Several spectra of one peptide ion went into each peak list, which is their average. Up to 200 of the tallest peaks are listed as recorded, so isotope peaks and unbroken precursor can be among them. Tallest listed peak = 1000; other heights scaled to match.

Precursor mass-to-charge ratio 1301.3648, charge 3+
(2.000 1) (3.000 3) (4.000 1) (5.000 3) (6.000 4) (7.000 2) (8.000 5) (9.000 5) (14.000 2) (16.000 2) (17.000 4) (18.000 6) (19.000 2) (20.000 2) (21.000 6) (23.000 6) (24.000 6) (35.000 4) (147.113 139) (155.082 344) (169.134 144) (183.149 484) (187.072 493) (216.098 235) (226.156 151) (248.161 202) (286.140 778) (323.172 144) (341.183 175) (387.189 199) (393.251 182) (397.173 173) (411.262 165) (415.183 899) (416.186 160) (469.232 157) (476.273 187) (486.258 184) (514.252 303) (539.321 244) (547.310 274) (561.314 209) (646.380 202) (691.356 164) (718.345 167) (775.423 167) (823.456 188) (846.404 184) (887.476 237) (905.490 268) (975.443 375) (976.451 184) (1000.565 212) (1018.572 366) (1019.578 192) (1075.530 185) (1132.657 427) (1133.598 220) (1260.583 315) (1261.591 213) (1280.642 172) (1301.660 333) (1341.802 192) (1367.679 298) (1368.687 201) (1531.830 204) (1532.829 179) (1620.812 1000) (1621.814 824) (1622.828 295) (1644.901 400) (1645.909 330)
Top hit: GEVEVPVIGGHSGVTILPLLSQVPGVSFTEQEVADLTK
Certainty: 0.90
Not ruled out: none
Molecular formula: C175H285N43O57
Share of listed intensity explained: 64%
Backbone bonds with an ion: 16 of 37
Stretches of unproven order: G1-E2, P6-I8, G9-I16, P18-V23, P24-V26, F28-Q31, D35-L36
Ions assigned: 147.113 y1+, 155.082 int. PG, 187.072 b2+, 216.098 int. SQ, 248.161 y2+, 286.140 b3+, 341.183 int. PGVS, 387.189 a4+, 397.173 b4-H2O+, 411.262 int. PLLS, 415.183 b4+, 416.186 b4+ 13C, 476.273 y4+, 486.258 a5+, 514.252 b5+, 539.321 int. PLLSQ, 547.310 y5+, 561.314 int. PVIGGH, 646.380 y6+, 775.423 y7+, 823.456 b8+, 1280.642 y11+, 1367.679 y12+, 1368.687 y12+ 13C, 1531.830 b16+, 1532.829 b16+ 13C, 1620.812 y15+, 1621.814 y15+ 13C, 1622.828 y15+ 13C2, 1644.901 b17+, 1645.909 b17+ 13C

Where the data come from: organism=Escherichia coli. Fragmentation method: HCD.